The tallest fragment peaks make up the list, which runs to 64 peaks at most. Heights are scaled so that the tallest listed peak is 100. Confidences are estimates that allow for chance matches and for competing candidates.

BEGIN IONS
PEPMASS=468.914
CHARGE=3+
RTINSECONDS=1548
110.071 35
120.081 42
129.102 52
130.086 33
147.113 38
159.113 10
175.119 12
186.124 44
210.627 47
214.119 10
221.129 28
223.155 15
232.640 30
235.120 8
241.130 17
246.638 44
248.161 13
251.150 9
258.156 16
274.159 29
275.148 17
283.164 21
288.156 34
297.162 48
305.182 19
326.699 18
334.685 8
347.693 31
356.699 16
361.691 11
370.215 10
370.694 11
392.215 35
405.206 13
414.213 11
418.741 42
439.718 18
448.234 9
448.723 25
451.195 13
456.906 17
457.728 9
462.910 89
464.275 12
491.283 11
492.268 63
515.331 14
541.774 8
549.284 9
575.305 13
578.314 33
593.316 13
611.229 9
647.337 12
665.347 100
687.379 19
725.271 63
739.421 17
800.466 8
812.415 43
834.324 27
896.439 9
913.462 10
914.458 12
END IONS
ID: TRPHTFSSVSGTK 99%
Molecular formula: C60H97N19O20; Calculated mass: 1403.7157 Da; Share of listed intensity explained: 60%; Bonds covered: 10 of 12; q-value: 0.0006; Measured neutral mass: 1403.720 Da
Interpreted peaks: 665.347 is y7+; 462.910 is precursor-H2O+++; 492.268 is b4+; 129.102 is y1-H2O+; 297.162 is b5++; 246.638 is b4++; 812.415 is y8+; 120.081 is imm(F); 147.113 is y1+; 392.215 is y4+; 110.071 is imm(H); 288.156 is y3-NH3+; 130.086 is y1-NH3+; 578.314 is y6+; 448.723 is b8-H2O++; 305.182 is y3+; 241.130 is b2-NH3+; 258.156 is b2+; 405.206 is b7-H2O++; 593.316 is b5+; 575.305 is b5-H2O+; 248.161 is y2+; 464.275 is a4+; 647.337 is y7-H2O+; 370.694 is b6++; 361.691 is b6-H2O++; 491.283 is y5+; 414.213 is b7++; 913.462 is y9+; 448.234 is y9-H2O++; 457.728 is b8++; 896.439 is b8-H2O+; 541.774 is b10-H2O++; 235.120 is PH internal

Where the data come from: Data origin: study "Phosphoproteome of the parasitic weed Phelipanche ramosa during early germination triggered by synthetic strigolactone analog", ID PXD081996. The sample: organism: Phelipanche ramosa; material: seeds. The protease here was trypsin. Run on Orbitrap Exploris 240, fragmented with HCD.